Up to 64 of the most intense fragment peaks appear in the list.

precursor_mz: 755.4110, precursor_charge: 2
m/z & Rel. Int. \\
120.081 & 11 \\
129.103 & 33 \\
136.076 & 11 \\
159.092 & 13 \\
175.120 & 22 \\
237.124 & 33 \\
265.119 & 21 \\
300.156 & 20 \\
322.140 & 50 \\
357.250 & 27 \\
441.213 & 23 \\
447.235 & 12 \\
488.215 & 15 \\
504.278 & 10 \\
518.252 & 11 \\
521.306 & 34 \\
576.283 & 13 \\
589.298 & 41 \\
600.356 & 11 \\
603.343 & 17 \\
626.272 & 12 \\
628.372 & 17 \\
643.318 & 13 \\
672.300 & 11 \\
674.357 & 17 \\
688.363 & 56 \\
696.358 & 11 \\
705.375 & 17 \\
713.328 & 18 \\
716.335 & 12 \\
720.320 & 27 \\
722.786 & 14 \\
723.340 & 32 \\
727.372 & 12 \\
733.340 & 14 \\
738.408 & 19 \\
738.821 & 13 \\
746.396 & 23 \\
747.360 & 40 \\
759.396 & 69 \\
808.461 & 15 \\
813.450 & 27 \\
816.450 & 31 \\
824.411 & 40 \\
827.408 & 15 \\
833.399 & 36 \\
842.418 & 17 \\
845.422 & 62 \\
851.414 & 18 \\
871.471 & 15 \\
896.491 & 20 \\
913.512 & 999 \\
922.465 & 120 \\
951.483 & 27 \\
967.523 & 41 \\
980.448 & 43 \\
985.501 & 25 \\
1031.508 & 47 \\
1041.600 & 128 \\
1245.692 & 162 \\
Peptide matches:
- TYGFKPNVVSIER (prob. 0.99)
PTMs: none
Chemical formula: C69H108N18O20
Mass error: +5.8 ppm
Intensity explained: 57%
Backbone bonds with an ion: 8 of 12
Protein's organism: Toxoplasma gondii
Order taken from the database: T1-Y2, N7-V8, S10-E12
Interpreted peaks:
F immonium	120.08
Y immonium	136.08
y1+	175.12
a2+	237.12
b2+	265.12
b3+	322.14
y4+	504.28
y9++	521.31
y5+	603.34
prec-H2O++	746.40
y7+	816.45
y8-NH3+	896.49
y8+	913.51
y9+	1041.60
y11+	1245.69

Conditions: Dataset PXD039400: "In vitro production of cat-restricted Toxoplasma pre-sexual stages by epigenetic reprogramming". Organisms in this study: Homo sapiens and Toxoplasma gondii RH. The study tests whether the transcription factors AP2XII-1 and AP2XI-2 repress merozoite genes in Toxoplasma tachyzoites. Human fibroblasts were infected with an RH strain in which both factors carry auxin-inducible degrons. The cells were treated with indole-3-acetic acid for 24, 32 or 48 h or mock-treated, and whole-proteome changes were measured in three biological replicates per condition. Conditions of this sample: strain: RH AP2XII-1 mAID / AP2XI-2 mAID; material: infected human foreskin fibroblast cells; genotype: AP2XII-1 and AP2XI-2 conditional double knockdown (auxin-inducible degron); treatment: indole-3-acetic acid (AP2 depletion); time: 48 h; medium: DMEM with 10% fetal bovine serum. Proteolysis: trypsin. Data were collected on Q Exactive HF.